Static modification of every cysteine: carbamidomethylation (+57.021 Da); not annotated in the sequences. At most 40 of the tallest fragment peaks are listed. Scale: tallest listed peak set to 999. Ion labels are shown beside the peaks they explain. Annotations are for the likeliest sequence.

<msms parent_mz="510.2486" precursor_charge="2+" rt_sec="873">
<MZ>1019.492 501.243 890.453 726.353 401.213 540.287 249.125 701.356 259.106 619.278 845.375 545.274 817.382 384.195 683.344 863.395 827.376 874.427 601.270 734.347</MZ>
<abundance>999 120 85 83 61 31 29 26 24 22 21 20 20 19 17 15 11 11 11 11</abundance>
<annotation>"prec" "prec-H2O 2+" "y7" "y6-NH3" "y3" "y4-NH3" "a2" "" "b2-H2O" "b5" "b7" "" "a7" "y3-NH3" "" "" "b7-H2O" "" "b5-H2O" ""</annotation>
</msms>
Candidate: EFGERPER - 90%
Modified residues: none | Error: -0.5 ppm | Intensity explained: 94% | Cleavages seen: 3 of 7 | Residues whose order the peaks leave open: F2-R5, P6-E7

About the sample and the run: The material is from Caulobacter vibrioides NA1000. Sample conditions: strain: NA1000; material: whole cells. Digested with trypsin. Tandem mass spectra were obtained on timsTOF Pro.